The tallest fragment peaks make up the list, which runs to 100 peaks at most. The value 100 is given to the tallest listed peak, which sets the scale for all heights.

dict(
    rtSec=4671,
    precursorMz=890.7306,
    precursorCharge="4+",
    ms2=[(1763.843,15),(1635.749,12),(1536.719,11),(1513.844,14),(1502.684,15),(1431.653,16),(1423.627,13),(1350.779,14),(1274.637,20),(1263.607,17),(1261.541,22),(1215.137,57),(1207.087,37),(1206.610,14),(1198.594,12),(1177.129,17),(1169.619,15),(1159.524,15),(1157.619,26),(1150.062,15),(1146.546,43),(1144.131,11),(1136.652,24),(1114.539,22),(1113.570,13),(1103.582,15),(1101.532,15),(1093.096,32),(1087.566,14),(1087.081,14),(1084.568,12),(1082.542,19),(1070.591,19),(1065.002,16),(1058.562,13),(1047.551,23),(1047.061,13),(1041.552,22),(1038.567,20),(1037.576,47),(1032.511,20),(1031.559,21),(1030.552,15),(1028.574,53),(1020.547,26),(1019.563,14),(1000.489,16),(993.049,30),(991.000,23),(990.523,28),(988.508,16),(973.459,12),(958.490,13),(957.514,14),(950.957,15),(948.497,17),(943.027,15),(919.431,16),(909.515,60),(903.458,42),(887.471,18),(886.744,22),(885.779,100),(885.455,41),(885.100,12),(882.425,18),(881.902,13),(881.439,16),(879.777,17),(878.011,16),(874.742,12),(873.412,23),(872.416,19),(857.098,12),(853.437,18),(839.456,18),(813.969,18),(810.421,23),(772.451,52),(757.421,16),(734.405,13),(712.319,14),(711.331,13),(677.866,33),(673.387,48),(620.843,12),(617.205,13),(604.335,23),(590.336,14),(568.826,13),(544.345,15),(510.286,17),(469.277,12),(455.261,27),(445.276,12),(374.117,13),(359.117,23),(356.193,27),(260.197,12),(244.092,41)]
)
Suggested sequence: LNQLKPVNYHFIIGSSTFLLKNEPLEEM[+15.9949]LR
Estimated confidence: fairly high, 90%
Modifications: oxidation on M28; Calculated monoisotopic mass: 3558.8909 Da; Matched intensity: 22%; Cleavages seen: 14 of 29; Organism: Ectocarpus siliculosus; Order taken from the database: L1-Q3, P6-Y9, G14-F18, P24-R30
Explained peaks: 1146.546 (y9), 903.458 (y7), 885.455 (y7-H2O), 677.866 (b11++), 990.523 (y17++), 356.193 (b3), 604.335 (b10++), 1032.511 (y8), 1274.637 (y10), 1082.542 (y9-CH4SO), 1070.591 (b9), 839.456 (y7-CH4SO), 1177.129 (y20++), 948.497 (b17-NH3++), 988.508 (y25+++), 1103.582 (y19++), 1030.552 (b18++), 1087.081 (b19++), 734.405 (b12++), 1047.061 (y18++), 469.277 (b4)
Another precursor seems to contribute: NEDEEATEKLYTLVQHVEVANIK (3+), giving 244.092 (b2), 260.197 (y2), 359.117 (b3), 445.276 (y4), 544.345 (y5), 617.205 (b5), 673.387 (y6), 772.451 (y7), 909.515 (y8), 1037.576 (y9), 1350.779 (y12), 1423.627 (b12), 1513.844 (y13), 1763.843 (b15)

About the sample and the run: The sample material stems from Ectocarpus siliculosus. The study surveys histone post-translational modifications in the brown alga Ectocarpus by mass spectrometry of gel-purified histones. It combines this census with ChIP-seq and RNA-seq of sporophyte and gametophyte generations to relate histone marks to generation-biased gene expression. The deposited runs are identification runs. Sample details: strain: Ec32; material: histones from isolated nuclei; extract: acid-extracted histones, SDS-PAGE gel band, protease digest. Protein cleavage by trypsin. How were the spectra acquired? On Q Exactive HF-X, using HCD.